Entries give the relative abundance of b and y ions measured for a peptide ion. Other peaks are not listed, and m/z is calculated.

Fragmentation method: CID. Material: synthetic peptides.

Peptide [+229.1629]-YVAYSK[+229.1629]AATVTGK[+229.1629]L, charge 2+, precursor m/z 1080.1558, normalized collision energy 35
peak 393.234 / 100 "b1"
peak 459.795 / 10 "y7²⁺"
peak 489.360 / 90 "y2"
peak 492.302 / 220 "b2"
peak 546.381 / 120 "y3"
peak 563.339 / 160 "b3"
peak 621.368 / 60 "b7²⁺"
peak 647.429 / 340 "y4"
peak 707.411 / 50 "b9²⁺"
peak 717.458 / 160 "y10²⁺"
peak 726.402 / 160 "b4"
peak 746.497 / 80 "y5"
peak 798.990 / 50 "y11²⁺"
peak 807.469 / 60 "b11²⁺"
peak 813.434 / 20 "b5"
peak 834.508 / 150 "y12²⁺"
peak 835.980 / 40 "b12²⁺"
peak 847.545 / 290 "y6"
peak 884.043 / 220 "y13²⁺"
peak 918.582 / 260 "y7"
peak 989.619 / 210 "y8"
peak 1014.608 / 1000 "b13²⁺"
peak 1170.692 / 210 "b6"
peak 1241.729 / 220 "b7"
peak 1312.767 / 230 "b8"
peak 1346.877 / 90 "y9"
peak 1413.814 / 120 "b9"
peak 1433.909 / 270 "y10"
peak 1512.883 / 130 "b10"
peak 1596.973 / 100 "y11"
peak 1613.930 / 50 "b11"
peak 1668.010 / 130 "y12"
peak 1767.078 / 70 "y13"

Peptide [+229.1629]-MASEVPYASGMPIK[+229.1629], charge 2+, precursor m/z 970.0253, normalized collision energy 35
peak 361.211 / 50 "b1"
peak 376.276 / 140 "y1"
peak 432.248 / 60 "b2"
peak 489.360 / 30 "y2"
peak 519.280 / 80 "b3"
peak 586.413 / 370 "y3"
peak 646.368 / 30 "y10²⁺"
peak 648.322 / 640 "b4"
peak 717.453 / 40 "y4"
peak 747.391 / 730 "b5"
peak 774.474 / 80 "y5"
peak 844.444 / 30 "b6"
peak 861.507 / 150 "y6"
peak 932.544 / 80 "y7"
peak 1007.507 / 60 "b7"
peak 1078.544 / 90 "b8"
peak 1095.607 / 40 "y8"
peak 1165.576 / 50 "b9"
peak 1192.660 / 1000 "y9"
peak 1222.598 / 50 "b10"
peak 1291.728 / 120 "y10"
peak 1353.638 / 160 "b11"
peak 1420.771 / 30 "y11"
peak 1450.691 / 10 "b12"
peak 1507.803 / 50 "y12"
peak 1563.775 / 60 "b13"
peak 1578.840 / 40 "y13"

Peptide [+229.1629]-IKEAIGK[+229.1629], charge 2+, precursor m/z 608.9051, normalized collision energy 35
peak 373.734 / 70 "y5²⁺"
peak 376.276 / 760 "y1"
peak 471.349 / 660 "b2"
peak 546.381 / 190 "y3"
peak 600.392 / 460 "b3"
peak 671.429 / 20 "b4"
peak 746.461 / 1000 "y5"
peak 841.534 / 260 "b6"

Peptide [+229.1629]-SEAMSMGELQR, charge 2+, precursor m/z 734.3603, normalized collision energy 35
peak 303.178 / 44 "y2"
peak 317.202 / 177 "b1"
peak 367.187 / 15 "y6²⁺"
peak 410.703 / 29 "y7²⁺"
peak 416.262 / 544 "y3"
peak 446.245 / 574 "b2"
peak 476.223 / 15 "y8²⁺"
peak 517.282 / 515 "b3"
peak 545.304 / 103 "y4"
peak 576.263 / 74 "y10²⁺"
peak 602.326 / 309 "y5"
peak 648.322 / 618 "b4"
peak 820.398 / 368 "y7"
peak 866.395 / 456 "b6"
peak 923.416 / 294 "b7"
peak 951.439 / 294 "y8"
peak 1022.476 / 750 "y9"
peak 1052.459 / 1000 "b8"
peak 1151.518 / 221 "y10"
peak 1165.543 / 279 "b9"
peak 1293.602 / 279 "b10"

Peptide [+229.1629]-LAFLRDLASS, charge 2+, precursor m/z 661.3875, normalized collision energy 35
peak 343.254 / 200 "b1"
peak 414.291 / 160 "b2"
peak 415.776 / 130 "b5²⁺"
peak 473.290 / 1000 "b6²⁺"
peak 529.832 / 210 "b7²⁺"
peak 561.360 / 250 "b3"
peak 565.350 / 420 "b8²⁺"
peak 608.866 / 620 "b9²⁺"
peak 648.331 / 40 "y6"
peak 674.444 / 220 "b4"
peak 761.415 / 100 "y7"
peak 830.545 / 20 "b5"
peak 908.484 / 220 "y8"
peak 945.572 / 30 "b6"
peak 979.521 / 580 "y9"
peak 1058.656 / 40 "b7"
peak 1129.693 / 70 "b8"

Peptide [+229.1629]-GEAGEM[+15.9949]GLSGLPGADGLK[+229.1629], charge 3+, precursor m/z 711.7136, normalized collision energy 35
peak 331.208 / 20 "y4²⁺"
peak 366.726 / 10 "y5²⁺"
peak 376.276 / 380 "y1"
peak 395.237 / 20 "y6²⁺"
peak 416.234 / 20 "b2"
peak 443.763 / 790 "y7²⁺"
peak 487.271 / 110 "b3"
peak 489.360 / 100 "y2"
peak 500.305 / 60 "y8²⁺"
peak 528.816 / 70 "y9²⁺"
peak 544.293 / 60 "b4"
peak 546.381 / 170 "y3"
peak 572.332 / 60 "y10²⁺"
peak 628.874 / 80 "y11²⁺"
peak 657.385 / 60 "y12²⁺"
peak 661.408 / 220 "y4"
peak 673.335 / 40 "b5"
peak 730.903 / 30 "y13²⁺"
peak 732.445 / 80 "y5"
peak 789.467 / 110 "y6"
peak 795.424 / 50 "y14²⁺"
peak 820.371 / 50 "b6"
peak 823.935 / 100 "y15²⁺"
peak 859.453 / 40 "y16²⁺"
peak 877.392 / 100 "b7"
peak 886.520 / 1000 "y7"
peak 923.975 / 40 "y17²⁺"
peak 990.476 / 120 "b8"
peak 999.604 / 30 "y8"
peak 1056.625 / 30 "y9"
peak 1077.508 / 40 "b9"
peak 1134.530 / 140 "b10"
peak 1143.657 / 20 "y10"
peak 1247.614 / 310 "b11"
peak 1256.741 / 10 "y11"

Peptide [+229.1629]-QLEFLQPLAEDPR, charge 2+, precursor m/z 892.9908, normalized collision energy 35
peak 272.172 / 370 "y2"
peak 358.229 / 90 "b1"
peak 387.199 / 20 "y3"
peak 471.313 / 70 "b2"
peak 516.241 / 20 "y4"
peak 587.278 / 40 "y5"
peak 600.355 / 180 "b3"
peak 657.838 / 440 "y11²⁺"
peak 700.362 / 30 "y6"
peak 747.424 / 150 "b4"
peak 797.415 / 260 "y7"
peak 860.508 / 540 "b5"
peak 925.474 / 50 "y8"
peak 988.567 / 450 "b6"
peak 1038.558 / 80 "y9"
peak 1085.619 / 10 "b7"
peak 1185.626 / 140 "y10"
peak 1198.703 / 60 "b8"
peak 1269.740 / 50 "b9"
peak 1314.669 / 70 "y11"
peak 1398.783 / 80 "b10"
peak 1427.753 / 100 "y12"
peak 1513.810 / 1000 "b11"
peak 1610.863 / 20 "b12"

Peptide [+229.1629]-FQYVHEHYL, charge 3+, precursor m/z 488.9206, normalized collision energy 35
peak 295.165 / 170 "y2"
peak 349.666 / 100 "y5²⁺"
peak 377.239 / 10 "b1"
peak 399.201 / 20 "y6²⁺"
peak 432.224 / 50 "y3"
peak 452.748 / 100 "b5²⁺"
peak 480.732 / 20 "y7²⁺"
peak 505.297 / 140 "b2"
peak 517.269 / 90 "b6²⁺"
peak 561.267 / 50 "y4"
peak 585.798 / 1000 "b7²⁺"
peak 667.330 / 470 "b8²⁺"
peak 668.361 / 310 "b3"
peak 698.326 / 240 "y5"
peak 767.429 / 110 "b4"
peak 797.394 / 20 "y6"
peak 904.488 / 20 "b5"
peak 1033.530 / 60 "b6"